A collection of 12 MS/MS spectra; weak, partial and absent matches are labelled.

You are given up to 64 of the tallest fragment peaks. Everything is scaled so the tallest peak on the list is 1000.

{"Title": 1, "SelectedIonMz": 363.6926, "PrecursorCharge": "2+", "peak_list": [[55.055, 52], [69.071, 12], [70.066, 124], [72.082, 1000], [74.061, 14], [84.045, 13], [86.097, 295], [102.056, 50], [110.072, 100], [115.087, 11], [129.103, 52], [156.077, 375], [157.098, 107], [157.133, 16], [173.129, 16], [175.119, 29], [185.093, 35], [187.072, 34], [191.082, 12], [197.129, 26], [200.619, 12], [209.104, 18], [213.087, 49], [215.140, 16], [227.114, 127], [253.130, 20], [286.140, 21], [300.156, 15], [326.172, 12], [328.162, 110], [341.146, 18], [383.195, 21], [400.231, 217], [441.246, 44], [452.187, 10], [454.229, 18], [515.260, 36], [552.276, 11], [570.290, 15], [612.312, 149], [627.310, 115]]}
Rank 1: VGEITAH
ID confidence: 99%
Other possibilities: n/a
Elemental formula: C31H51N9O11
Peak labels: 72.082: immonium V, 74.061: immonium T, 84.045: immonium E-H2O, 86.097: immonium L/I, 102.056: immonium E, 110.072: immonium H, 129.103: a2, 156.077: y1, 157.098: b2, 187.072: internal GE, 197.129: internal IT-H2O, 209.104: y2-H2O, 215.140: internal IT, 227.114: y2, 286.140: b3, 300.156: internal GEI, 328.162: y3, 441.246: y4, 552.276: y5-H2O, 570.290: y5, 627.310: y6

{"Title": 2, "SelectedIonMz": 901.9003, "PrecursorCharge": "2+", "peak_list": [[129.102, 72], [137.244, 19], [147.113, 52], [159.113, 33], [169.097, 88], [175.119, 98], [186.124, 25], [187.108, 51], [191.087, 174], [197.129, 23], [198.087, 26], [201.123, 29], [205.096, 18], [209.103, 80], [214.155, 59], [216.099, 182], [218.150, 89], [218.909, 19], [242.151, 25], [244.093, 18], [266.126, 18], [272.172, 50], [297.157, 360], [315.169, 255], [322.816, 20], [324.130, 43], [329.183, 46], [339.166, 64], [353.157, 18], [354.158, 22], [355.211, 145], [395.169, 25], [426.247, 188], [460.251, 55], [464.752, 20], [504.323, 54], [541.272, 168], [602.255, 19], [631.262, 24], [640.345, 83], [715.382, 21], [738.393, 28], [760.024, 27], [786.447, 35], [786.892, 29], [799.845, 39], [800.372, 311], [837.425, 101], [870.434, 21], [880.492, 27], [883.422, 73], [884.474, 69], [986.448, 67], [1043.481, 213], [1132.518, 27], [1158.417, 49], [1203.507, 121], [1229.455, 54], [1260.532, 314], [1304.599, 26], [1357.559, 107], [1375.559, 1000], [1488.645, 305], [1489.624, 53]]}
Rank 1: VSQIN[Deamidated]GC[Carbamidomethyl]GWC[Carbamidomethyl]VDAHAK
ID confidence: 90%
Other possibilities: n/a
Elemental formula: C75H115N23O25S2
Peak labels: 129.102: y1-H2O, 147.113: y1, 159.113: a2, 169.097: b2-H2O, 187.108: b2, 198.087: internal SQ-H2O, 201.123: y2-NH3, 209.103: internal AH, 214.155: internal QI-CO, 216.099: internal SQ, 218.150: y2, 242.151: internal QI, 297.157: b3-H2O, 315.169: b3, 324.130: internal DAH, 329.183: internal SQI, 355.211: y3, 395.169: internal DAHA, 426.247: y4, 541.272: y5, 602.255: y10++, 640.345: y6, 799.845: y14-H2O++, 800.372: y7, 986.448: y8, 1043.481: y9, 1203.507: y10, 1260.532: y11, 1357.559: y12-H2O, 1375.559: y12, 1488.645: y13

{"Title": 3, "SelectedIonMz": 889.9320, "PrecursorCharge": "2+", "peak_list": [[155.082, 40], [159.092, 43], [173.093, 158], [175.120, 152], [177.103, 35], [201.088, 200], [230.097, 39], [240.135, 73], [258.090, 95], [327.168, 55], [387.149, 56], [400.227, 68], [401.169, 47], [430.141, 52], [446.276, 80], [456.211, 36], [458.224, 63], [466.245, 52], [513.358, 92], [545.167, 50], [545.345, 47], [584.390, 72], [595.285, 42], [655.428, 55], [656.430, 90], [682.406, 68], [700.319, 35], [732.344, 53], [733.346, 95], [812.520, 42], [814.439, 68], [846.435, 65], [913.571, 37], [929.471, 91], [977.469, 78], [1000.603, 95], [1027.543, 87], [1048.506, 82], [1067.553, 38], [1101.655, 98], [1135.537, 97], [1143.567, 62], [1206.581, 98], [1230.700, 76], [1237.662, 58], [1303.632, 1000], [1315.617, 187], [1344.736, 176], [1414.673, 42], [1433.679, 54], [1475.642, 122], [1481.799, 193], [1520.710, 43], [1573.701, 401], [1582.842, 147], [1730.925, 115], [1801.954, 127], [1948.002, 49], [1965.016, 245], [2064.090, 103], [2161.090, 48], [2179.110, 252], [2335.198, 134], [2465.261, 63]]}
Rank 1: GSLSEPASAMLHEAGYR as its M+3 isotope
ID confidence: 80%
Other possibilities: n/a
Peak labels: 175.120: y1, 240.135: b3-H2O, 327.168: b4-H2O, 456.211: b5-H2O, 466.245: y4, 595.285: y5, 732.344: y6, 733.346: y6 isotope

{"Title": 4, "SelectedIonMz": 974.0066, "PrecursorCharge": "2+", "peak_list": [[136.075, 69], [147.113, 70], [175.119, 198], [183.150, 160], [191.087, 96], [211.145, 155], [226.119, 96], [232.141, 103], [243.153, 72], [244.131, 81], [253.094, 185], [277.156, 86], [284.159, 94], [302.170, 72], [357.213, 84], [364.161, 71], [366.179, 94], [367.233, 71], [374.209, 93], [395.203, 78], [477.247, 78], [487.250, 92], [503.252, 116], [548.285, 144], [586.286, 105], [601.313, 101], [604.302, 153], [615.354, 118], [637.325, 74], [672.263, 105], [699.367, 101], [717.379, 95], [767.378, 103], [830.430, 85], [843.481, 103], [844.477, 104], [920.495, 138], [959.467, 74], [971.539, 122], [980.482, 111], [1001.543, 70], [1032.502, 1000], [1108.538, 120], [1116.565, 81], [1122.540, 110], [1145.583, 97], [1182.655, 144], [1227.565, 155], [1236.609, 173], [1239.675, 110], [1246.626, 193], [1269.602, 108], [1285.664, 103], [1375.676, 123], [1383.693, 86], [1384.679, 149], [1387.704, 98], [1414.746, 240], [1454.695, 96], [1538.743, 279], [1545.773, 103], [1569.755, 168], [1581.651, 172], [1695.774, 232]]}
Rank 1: DKIMASALDGTPVVALC[Carbamidomethyl]GK as its M+1 isotope
ID confidence: 90%
Other possibilities: n/a
Elemental formula: C83H144N22O27S2
Peak labels: 147.113: y1, 226.119: b2-H2O, 244.131: b2, 357.213: b3, 364.161: y3, 477.247: y4, 548.285: y5, 830.430: b8, 843.481: y8, 1001.543: y10, 1116.565: y11, 1387.704: y14

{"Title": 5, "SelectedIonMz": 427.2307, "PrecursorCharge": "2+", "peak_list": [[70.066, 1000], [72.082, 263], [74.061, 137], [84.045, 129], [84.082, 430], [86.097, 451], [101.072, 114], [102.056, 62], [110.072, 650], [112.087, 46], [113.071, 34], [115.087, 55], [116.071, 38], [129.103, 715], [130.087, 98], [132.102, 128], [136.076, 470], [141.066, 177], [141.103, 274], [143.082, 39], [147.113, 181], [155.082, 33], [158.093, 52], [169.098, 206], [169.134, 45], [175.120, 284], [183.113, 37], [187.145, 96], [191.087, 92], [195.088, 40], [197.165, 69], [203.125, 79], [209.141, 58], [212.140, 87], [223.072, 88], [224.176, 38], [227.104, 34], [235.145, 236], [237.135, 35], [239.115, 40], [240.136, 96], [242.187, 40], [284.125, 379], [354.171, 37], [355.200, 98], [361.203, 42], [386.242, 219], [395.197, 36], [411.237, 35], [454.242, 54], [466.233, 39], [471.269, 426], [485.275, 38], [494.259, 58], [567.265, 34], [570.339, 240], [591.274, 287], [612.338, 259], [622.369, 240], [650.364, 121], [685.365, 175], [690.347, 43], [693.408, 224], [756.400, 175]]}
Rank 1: PADVPAQR
ID confidence: 99%
Other possibilities: n/a
Elemental formula: C36H60N12O12
Peak labels: 70.066: immonium P, 72.082: immonium V, 84.045: immonium Q-NH3, 101.072: immonium Q, 112.087: immonium R-NH3, 141.103: a2, 158.093: y1-NH3, 169.098: b2, 175.120: y1, 284.125: b3, 454.242: y4-NH3, 471.269: y4, 570.339: y5, 685.365: y6, 756.400: y7

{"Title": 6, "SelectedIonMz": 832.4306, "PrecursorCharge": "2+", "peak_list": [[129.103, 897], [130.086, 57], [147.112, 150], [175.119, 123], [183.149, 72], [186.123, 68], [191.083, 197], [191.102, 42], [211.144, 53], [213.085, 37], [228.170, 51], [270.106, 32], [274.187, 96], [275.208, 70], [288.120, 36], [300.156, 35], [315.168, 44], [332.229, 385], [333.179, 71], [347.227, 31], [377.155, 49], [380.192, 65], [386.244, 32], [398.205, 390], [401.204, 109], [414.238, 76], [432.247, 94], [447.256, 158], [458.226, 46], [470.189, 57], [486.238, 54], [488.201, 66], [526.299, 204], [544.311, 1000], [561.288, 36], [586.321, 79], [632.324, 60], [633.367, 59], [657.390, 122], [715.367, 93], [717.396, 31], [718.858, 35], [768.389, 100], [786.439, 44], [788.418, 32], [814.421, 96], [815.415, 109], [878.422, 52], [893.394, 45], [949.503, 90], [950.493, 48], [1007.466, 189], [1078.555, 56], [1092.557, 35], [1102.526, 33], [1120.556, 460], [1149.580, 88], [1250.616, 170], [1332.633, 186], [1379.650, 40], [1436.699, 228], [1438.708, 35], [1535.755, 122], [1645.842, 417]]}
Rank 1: KVGETAEYELPN[Deamidated]GKK
ID confidence: 99%
Other possibilities: n/a
Elemental formula: C73H118N18O26
Peak labels: 129.103: y1-H2O, 130.086: y1-NH3, 147.112: y1, 186.123: internal GK, 211.144: b2-NH3, 213.085: internal PN[Deamidated], 228.170: b2, 270.106: internal PN[Deamidated]G, 275.208: y2, 288.120: internal GET, 332.229: y3, 398.205: internal PN[Deamidated]GK, 414.238: b4, 447.256: y4, 544.311: y5, 586.321: b6, 657.390: y6, 715.367: b7, 718.858: y13++, 768.389: y14++, 786.439: y7, 878.422: b8, 949.503: y8, 1007.466: b9, 1078.555: y9, 1092.557: a10, 1102.526: b10-H2O, 1120.556: b10, 1149.580: y10, 1250.616: y11, 1332.633: b12, 1379.650: y12, 1436.699: y13, 1535.755: y14

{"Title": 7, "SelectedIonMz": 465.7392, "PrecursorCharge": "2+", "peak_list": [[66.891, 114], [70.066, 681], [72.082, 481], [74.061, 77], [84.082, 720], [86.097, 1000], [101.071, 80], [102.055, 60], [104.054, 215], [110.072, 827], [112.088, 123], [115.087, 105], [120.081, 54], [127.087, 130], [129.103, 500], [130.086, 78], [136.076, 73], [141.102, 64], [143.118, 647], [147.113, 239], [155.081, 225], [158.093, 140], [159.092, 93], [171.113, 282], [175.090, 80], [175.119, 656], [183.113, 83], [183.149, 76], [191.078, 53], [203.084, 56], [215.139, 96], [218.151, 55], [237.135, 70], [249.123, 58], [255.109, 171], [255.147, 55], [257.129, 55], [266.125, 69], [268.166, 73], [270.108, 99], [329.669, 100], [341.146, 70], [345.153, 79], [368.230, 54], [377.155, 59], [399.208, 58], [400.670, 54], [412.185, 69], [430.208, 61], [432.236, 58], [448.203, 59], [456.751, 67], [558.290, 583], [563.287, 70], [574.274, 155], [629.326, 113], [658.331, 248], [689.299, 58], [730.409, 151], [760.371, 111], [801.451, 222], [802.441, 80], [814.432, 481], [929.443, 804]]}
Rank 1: AVMAPGDAAK
ID confidence: 80%
Other possibilities: n/a
Peak labels: 70.066: immonium P, 72.082: immonium V, 84.082: immonium K-NH3, 104.054: immonium M, 129.103: y1-H2O, 130.086: y1-NH3, 143.118: a2, 147.113: y1, 171.113: b2, 218.151: y2, 270.108: internal PGD, 341.146: internal APGD, 399.208: internal VMAP, 412.185: internal PGDAA, 558.290: y6, 629.326: y7, 760.371: y8

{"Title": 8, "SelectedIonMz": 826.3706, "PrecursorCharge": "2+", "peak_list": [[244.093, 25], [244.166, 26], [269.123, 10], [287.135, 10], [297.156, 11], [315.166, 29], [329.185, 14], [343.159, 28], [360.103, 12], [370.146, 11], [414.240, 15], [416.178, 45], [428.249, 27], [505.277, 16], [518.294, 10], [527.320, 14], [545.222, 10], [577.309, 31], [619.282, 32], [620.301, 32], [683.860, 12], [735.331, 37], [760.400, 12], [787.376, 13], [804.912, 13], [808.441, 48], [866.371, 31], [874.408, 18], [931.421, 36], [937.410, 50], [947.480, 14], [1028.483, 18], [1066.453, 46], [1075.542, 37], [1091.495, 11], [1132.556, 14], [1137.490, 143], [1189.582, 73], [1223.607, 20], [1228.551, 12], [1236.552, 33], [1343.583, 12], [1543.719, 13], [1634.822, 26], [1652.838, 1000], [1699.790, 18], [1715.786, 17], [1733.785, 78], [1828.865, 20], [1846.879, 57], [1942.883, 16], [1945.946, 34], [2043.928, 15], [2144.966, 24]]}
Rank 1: ATNEVAEAMN[Deamidated]DNFPK
ID confidence: 98%
Other possibilities: n/a
Elemental formula: C69H106N18O27S
Peak labels: 244.166: y2, 269.123: b3-H2O, 287.135: b3, 416.178: b4, 505.277: y4, 620.301: y5, 735.331: y6, 866.371: y7, 937.410: y8, 1066.453: y9, 1137.490: y10, 1236.552: y11

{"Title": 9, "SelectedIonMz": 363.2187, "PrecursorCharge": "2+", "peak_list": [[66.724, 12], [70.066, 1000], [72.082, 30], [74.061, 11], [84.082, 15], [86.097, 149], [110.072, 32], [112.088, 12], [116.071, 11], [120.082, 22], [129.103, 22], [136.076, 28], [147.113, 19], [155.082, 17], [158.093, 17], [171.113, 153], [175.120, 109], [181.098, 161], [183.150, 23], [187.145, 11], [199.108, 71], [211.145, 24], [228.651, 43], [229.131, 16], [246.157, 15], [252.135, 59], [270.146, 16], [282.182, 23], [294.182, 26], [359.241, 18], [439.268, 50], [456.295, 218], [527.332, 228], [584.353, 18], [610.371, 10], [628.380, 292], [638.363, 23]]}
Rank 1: PTAPLAR
ID confidence: 99%
Other possibilities: n/a
Elemental formula: C32H56N10O9
Peak labels: 70.066: immonium P, 74.061: immonium T, 86.097: immonium L/I, 112.088: immonium R-NH3, 158.093: y1-NH3, 171.113: a2, 175.120: y1, 181.098: b2-H2O, 183.150: internal PL-CO, 199.108: b2, 211.145: internal PL, 228.651: y4++, 229.131: y2-NH3, 246.157: y2, 252.135: b3-H2O, 270.146: b3, 282.182: internal APL, 359.241: y3, 439.268: y4-NH3, 456.295: y4, 527.332: y5, 610.371: y6-H2O, 628.380: y6

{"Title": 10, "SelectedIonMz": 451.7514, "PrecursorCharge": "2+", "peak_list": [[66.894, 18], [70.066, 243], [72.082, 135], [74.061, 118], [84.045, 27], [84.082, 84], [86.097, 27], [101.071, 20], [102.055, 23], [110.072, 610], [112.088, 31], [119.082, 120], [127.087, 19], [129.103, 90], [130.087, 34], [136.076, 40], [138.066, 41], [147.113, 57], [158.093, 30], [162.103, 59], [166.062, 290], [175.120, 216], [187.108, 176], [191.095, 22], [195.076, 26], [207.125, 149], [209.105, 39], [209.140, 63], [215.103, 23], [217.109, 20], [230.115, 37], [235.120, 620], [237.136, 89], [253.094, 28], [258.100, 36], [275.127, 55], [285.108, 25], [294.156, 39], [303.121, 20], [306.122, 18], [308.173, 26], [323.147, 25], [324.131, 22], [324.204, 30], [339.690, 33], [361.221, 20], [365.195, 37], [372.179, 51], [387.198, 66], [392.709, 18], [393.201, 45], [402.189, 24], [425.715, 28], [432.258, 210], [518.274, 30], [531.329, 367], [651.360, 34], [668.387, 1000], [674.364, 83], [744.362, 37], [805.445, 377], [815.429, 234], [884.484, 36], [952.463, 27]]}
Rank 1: PHHVASVR
ID confidence: 99%
Other possibilities: n/a
Elemental formula: C39H63N15O10
Peak labels: 70.066: immonium P, 72.082: immonium V, 110.072: immonium H, 112.088: immonium R-NH3, 158.093: y1-NH3, 175.120: y1, 187.108: internal SV, 207.125: a2, 209.140: internal HV-CO, 217.109: b2-H2O, 235.120: b2, 237.136: internal HV, 275.127: internal HH, 308.173: internal HVA, 361.221: y3, 372.179: b3, 432.258: y4, 531.329: y5, 651.360: y6-NH3, 668.387: y6, 805.445: y7

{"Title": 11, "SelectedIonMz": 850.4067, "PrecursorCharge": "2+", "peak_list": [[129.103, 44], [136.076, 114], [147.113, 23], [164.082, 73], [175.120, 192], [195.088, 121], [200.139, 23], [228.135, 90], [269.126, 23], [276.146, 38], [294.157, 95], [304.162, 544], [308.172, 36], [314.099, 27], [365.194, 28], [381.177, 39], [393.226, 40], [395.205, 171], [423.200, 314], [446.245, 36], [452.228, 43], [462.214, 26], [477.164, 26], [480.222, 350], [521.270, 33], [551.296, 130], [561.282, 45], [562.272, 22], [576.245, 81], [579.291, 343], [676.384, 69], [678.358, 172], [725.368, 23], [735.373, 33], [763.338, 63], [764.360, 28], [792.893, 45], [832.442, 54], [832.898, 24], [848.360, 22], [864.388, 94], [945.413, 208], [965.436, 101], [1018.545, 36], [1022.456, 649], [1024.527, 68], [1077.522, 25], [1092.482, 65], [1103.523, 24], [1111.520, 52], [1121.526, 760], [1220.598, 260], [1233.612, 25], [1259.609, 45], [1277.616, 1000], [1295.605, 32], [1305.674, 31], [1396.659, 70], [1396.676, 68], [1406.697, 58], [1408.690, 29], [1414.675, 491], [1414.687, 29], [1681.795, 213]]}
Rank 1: N[Deamidated]GIHGVVGTTGWTDER
ID confidence: 99%
Other possibilities: n/a
Elemental formula: C72H110N22O26
Peak labels: 175.120: y1, 195.088: internal HG, 294.157: internal HGV, 304.162: y2, 308.172: internal GIH, 365.194: internal GIHG, 393.226: internal HGVV, 395.205: a4, 423.200: b4, 452.228: a5, 462.214: b5-H2O, 480.222: b5, 551.296: a6, 561.282: b6-H2O, 579.291: b6, 678.358: b7, 763.338: y6, 792.893: y15++, 864.388: y7, 965.436: y8, 1022.456: y9, 1103.523: y10-H2O, 1121.526: y10, 1220.598: y11, 1259.609: y12-H2O, 1277.616: y12, 1396.659: b14, 1414.675: y13

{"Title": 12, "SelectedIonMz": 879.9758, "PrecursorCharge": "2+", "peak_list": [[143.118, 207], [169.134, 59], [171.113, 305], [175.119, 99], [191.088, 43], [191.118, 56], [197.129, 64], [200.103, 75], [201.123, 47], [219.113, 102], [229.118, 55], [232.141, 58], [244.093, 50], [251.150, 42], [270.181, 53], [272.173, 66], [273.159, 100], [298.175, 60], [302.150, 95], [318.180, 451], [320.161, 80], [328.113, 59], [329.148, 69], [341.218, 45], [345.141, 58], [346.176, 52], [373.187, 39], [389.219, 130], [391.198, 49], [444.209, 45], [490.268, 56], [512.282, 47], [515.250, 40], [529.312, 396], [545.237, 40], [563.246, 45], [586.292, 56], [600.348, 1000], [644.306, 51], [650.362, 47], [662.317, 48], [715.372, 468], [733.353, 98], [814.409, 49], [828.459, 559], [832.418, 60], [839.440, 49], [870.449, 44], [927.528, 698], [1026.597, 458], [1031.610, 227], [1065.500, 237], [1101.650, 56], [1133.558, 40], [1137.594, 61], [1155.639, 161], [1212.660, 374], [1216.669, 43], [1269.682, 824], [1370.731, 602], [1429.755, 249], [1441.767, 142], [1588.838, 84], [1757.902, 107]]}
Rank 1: AVFATGGEVVLDAPLSGR
ID confidence: 99%
Other possibilities: n/a
Elemental formula: C78H127N21O25
Peak labels: 143.118: a2, 171.113: b2, 175.119: y1, 191.118: internal FA-CO, 201.123: internal LS, 219.113: internal FA, 229.118: internal EV, 232.141: y2, 244.093: internal GGE, 298.175: internal PLS, 302.150: y3-NH3, 318.180: b3, 320.161: internal FAT, 345.141: internal TGGE, 389.219: b4, 490.268: b5, 512.282: y5-NH3, 529.312: y5, 600.348: y6, 715.372: y7, 733.353: b8, 814.409: b9-H2O, 828.459: y8, 832.418: b9, 927.528: y9, 1026.597: y10, 1155.639: y11, 1212.660: y12, 1269.682: y13, 1370.731: y14, 1441.767: y15, 1588.838: y16

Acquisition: Biological source: Streptomyces rimosus subsp. rimosus. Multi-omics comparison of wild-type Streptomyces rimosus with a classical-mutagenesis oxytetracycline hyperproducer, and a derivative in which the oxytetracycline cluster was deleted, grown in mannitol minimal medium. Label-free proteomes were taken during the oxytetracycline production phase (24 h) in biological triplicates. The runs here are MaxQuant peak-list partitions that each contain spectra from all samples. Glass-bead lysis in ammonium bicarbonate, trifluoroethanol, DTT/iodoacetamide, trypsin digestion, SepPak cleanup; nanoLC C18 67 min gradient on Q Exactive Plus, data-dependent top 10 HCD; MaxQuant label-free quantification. Digestion enzyme: trypsin. The software merged each recognised isotope cluster into one peak at charge 1.